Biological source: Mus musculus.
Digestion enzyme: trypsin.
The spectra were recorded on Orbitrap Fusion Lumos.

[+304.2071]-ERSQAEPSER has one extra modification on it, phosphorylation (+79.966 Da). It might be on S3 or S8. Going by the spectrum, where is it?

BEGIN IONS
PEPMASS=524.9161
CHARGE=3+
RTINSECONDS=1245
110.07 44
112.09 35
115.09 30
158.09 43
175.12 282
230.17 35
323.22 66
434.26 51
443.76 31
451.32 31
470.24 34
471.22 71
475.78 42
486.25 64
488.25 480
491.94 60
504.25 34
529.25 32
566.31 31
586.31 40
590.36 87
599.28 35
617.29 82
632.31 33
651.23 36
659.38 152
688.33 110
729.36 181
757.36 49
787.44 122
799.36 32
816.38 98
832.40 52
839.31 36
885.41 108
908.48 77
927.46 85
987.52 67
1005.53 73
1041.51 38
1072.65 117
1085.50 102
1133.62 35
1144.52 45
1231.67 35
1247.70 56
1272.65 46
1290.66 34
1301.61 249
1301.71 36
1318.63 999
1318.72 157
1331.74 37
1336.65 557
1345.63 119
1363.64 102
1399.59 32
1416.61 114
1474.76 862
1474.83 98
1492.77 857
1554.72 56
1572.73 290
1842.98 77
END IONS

A modification at S3 accounts for y4 at 488.25, y6 at 688.33 and b6 at 1085.50, whereas one at S8 does not. The modified residue is S3: [+304.2071]-ERS[+79.9663]QAEPSER.

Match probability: 0.99
Fragment matches: 175.12 -> y1 | 488.25 -> y4 | 617.29 -> y5 | 688.33 -> y6 | 816.38 -> y7 | 434.26 -> b1 | 590.36 -> b2 | 757.36 -> b3 | 1085.50 -> b6 | 158.09 -> y1-17 | 470.24 -> y4-18 | 471.22 -> y4-17 | 599.28 -> y5-18 | 799.36 -> y7-17 | 1041.51 -> y9-98 | 659.38 -> b3-98 | 787.44 -> b4-98 | 987.52 -> b6-98 | 586.31 -> b8-98(2+) | 729.36 -> a3 | 1572.73 -> precursor | 112.09 -> imm. R-17